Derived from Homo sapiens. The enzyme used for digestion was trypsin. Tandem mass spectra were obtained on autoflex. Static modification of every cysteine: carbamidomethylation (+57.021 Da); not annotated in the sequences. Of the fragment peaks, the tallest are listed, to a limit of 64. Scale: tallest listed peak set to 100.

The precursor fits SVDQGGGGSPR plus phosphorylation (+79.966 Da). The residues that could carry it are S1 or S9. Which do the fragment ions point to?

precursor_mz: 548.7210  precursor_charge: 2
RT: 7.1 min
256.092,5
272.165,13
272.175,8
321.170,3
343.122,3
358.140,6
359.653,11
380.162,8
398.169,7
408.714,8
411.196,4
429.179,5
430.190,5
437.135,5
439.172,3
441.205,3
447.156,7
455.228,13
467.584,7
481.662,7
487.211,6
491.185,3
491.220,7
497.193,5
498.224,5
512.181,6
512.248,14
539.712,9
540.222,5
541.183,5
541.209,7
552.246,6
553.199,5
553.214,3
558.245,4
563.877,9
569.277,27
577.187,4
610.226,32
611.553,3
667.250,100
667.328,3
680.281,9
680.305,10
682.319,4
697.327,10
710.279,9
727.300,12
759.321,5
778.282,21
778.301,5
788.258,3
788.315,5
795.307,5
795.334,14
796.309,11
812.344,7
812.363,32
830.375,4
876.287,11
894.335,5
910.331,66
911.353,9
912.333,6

What is seen for y6 at 610.226, y7 at 667.250 and y9 at 910.331 fits S9 and does not fit S1. SVDQGGGGS[Phospho]PR, modified at S9.

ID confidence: very strong
Fragment annotation:
y2 272.175
y8 2+ 398.169
b4 430.190
y3 439.172
y9-NH3 2+ 447.156
y5-H3PO4 455.228
b5 487.211
y6-H3PO4 512.248
prec-H2O 2+ 539.712
prec-NH3 2+ 540.222
y5 553.214
y7-H3PO4 569.277
y6 610.226
y7 667.250
y8-H3PO4 697.327
b9-H3PO4 727.300
y8-NH3 778.282
y8 795.307
y9-H3PO4 812.363
y9 910.331